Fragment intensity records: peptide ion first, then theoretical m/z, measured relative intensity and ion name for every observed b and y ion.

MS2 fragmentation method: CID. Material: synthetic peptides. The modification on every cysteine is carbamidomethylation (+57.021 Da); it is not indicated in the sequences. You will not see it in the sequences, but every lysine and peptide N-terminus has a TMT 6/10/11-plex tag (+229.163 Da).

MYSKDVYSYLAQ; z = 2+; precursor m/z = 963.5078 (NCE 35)
* 361.211|1.0 b1+
* 524.274|2.0 b2+
* 591.833|5.0 b6++
* 673.365|12.0 b7++
* 701.874|3.0 y10++
* 716.881|20.0 b8++
* 744.356|2.0 y6+
* 783.406|2.0 y11++
* 798.413|57.0 b9++
* 843.425|1.0 y7+
* 854.955|100.0 b10++
* 890.473|95.0 b11++
* 1083.591|10.0 b5+
* 1182.659|4.0 b6+
* 1345.723|5.0 b7+
* 1402.742|1.0 y10+
* 1432.755|2.0 b8+
* 1565.805|1.0 y11+
* 1595.818|2.0 b9+
* 1708.902|1.0 b10+
* 1779.939|1.0 b11+

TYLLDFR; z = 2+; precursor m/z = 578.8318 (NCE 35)
* 175.119|2.0 y1+
* 322.187|74.0 y2+
* 331.218|1.0 b1+
* 494.281|1.0 b2+
* 607.365|3.0 b3+
* 720.449|3.0 b4+
* 826.446|1.0 y6+
* 835.476|100.0 b5+
* 982.545|1.0 b6+

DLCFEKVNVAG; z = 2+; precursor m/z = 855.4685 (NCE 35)
* 345.197|9.0 b1+
* 458.281|5.0 b2+
* 618.312|7.0 b3+
* 626.831|26.0 y9++
* 675.878|29.0 b7++
* 732.900|77.0 b8++
* 765.380|4.0 b4+
* 782.434|100.0 b9++
* 816.514|10.0 y6+
* 817.952|67.0 b10++
* 894.423|11.0 b5+
* 945.557|4.0 y7+
* 1092.625|5.0 y8+
* 1251.681|3.0 b6+
* 1252.656|7.0 y9+
* 1350.749|2.0 b7+
* 1365.740|7.0 y10+